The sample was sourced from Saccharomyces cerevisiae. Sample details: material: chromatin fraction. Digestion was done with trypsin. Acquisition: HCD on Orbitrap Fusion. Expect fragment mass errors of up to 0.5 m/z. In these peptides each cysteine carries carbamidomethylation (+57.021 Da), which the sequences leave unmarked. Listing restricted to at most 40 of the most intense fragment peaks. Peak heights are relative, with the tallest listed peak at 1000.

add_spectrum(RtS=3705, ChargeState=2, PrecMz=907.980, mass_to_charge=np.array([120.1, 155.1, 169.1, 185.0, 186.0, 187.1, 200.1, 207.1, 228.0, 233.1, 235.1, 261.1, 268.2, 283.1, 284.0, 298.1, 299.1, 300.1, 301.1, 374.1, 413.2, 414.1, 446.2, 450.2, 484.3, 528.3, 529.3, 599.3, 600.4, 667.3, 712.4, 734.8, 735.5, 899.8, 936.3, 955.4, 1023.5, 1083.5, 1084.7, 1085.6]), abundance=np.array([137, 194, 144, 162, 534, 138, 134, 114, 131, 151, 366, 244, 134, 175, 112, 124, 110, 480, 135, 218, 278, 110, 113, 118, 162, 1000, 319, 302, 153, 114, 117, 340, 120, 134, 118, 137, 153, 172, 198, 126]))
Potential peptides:
1. NANLATFQNELAPYIK(+8)	near certain, 99%
Mods: a heavy SILAC label on K16
Monoisotopic mass: 1813.9454 Da
Share of listed intensity explained: 54%
Source protein: Ribosomal RNA-processing protein 12 (RRP12, Q12754)
Protein positions: 523-538
Taxon: Saccharomyces cerevisiae
Residues whose order the peaks leave open: N1-A2, T6-F7, N9-E10, P13-Y14
Interpreted peaks: 155.1 y1 +K(+8), 268.2 y2 +I, 528.3 y4 +PY, 599.3 y5 +A, 712.4 y6 +L, 955.4 y8 +NE, 1083.5 y9 +Q, 186.0 b2 +NA, 300.1 b3 +N, 413.2 b4 +L, 484.3 b5 +A, 169.1 b2-NH3, 283.1 b3-NH3, 120.1 immonium F, 529.3 y4 13C, 600.4 y5 13C